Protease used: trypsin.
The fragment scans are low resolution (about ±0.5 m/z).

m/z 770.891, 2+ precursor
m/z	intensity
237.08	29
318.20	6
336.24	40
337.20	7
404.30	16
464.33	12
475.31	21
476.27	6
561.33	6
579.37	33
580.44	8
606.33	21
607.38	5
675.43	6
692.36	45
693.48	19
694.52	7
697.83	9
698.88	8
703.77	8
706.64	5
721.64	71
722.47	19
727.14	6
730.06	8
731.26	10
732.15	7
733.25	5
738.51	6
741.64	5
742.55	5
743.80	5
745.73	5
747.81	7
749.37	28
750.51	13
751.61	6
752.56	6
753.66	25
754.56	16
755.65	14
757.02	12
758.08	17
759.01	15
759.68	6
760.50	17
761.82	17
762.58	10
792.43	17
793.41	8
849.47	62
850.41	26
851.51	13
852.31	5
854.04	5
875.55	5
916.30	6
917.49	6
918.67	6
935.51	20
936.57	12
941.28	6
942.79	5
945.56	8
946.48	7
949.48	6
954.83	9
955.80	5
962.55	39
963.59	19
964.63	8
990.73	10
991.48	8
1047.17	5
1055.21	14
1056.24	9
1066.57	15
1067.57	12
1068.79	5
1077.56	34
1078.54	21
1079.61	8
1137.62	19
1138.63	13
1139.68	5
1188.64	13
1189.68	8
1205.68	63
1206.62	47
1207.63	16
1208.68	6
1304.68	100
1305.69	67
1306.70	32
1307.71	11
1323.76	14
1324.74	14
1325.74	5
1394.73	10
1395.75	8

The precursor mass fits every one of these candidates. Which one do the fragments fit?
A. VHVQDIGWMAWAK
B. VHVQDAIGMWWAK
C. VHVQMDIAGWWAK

VHVQDIGWMAWAK, listed as A. Series b and y, matched ions: 22 for A, 15 for B and 14 for C.

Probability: 99%
What each peak is: 237.08 -> b2, 318.20 -> b3-H2O, 336.24 -> b3, 404.30 -> y3, 464.33 -> b4, 475.31 -> y4, 476.27 -> y4 M+1, 561.33 -> b5-H2O, 579.37 -> b5, 580.44 -> b5 M+1, 606.33 -> y5, 607.38 -> y5 M+1, 675.43 -> b6-NH3, 692.36 -> b6, 693.48 -> b6 M+1, 697.83 -> b12(2+), 721.64 -> y12(2+), 749.37 -> b7, 750.51 -> b7 M+1, 761.82 -> precursor-H2O(2+), 792.43 -> y6, 793.41 -> y6 M+1, 849.47 -> y7, 850.41 -> y7 M+1, 917.49 -> b8-H2O, 935.51 -> b8, 936.57 -> b8 M+1, 945.56 -> y8-NH3, 962.55 -> y8, 963.59 -> y8 M+1, 1066.57 -> b9, 1067.57 -> b9 M+1, 1077.56 -> y9, 1078.54 -> y9 M+1, 1137.62 -> b10, 1138.63 -> b10 M+1, 1205.68 -> y10, 1206.62 -> y10 M+1, 1304.68 -> y11, 1305.69 -> y11 M+1, 1323.76 -> b11, 1394.73 -> b12, 1395.75 -> b12 M+1